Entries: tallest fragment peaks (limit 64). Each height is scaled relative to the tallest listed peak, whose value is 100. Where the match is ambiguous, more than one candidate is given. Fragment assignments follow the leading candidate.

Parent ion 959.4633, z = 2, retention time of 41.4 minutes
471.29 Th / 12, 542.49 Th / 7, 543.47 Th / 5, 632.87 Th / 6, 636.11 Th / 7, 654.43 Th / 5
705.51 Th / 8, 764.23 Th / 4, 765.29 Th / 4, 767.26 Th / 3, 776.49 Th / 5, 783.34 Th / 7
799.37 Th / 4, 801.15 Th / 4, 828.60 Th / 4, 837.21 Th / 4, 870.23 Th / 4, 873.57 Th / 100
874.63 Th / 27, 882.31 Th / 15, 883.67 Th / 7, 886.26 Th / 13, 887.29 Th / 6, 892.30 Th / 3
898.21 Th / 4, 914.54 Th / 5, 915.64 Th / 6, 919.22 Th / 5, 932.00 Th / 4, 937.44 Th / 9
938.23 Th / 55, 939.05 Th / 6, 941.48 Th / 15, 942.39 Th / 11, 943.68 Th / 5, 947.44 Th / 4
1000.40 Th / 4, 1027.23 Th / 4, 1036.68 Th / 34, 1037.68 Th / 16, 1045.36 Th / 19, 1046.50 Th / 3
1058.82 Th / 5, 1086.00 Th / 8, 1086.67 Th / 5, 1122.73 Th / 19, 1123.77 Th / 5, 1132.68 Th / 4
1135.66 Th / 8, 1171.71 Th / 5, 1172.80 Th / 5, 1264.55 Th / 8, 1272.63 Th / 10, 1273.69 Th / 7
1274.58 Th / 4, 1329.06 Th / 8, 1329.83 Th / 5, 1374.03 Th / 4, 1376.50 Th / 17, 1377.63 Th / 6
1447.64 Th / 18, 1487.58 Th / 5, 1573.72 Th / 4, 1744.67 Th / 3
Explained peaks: 471.29 [y4], 542.49 [y5], 776.49 [y7], 873.57 [y8], 1036.68 [y9], 1135.66 [y10], 1264.55 [y11], 632.87 [y11(2+)], 654.43 [b5], 783.34 [b6], 882.31 [b7], 1045.36 [b8], 1376.50 [b11], 1447.64 [b12], 765.29 [b6-18], 874.63 [y8 iso1], 1037.68 [y9 iso1], 1046.50 [b8 iso1], 1377.63 [b11 iso1]
Peptide call: VYEFDEVYPPHAPQAR
Assignment confidence: 0.99
Lower-ranked matches: none in contention
PTMs: none
Formula: C89H124N22O26
Monoisotopic mass: 1916.9057 Da
Mass error: +3.3 ppm
Intensity explained: 50%
Backbone bonds with an ion: 7 of 15
Taxon: Trypanosoma brucei

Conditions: The sample material stems from Trypanosoma brucei. Sample conditions: material: bloodstream-form cells, affinity-purified protein complexes; extract: tandem affinity purification eluate. Protease for the digest: trypsin. Note that the data were acquired on LTQ Orbitrap with CID fragmentation. Fragment masses are of low resolution, good to about 0.5 m/z.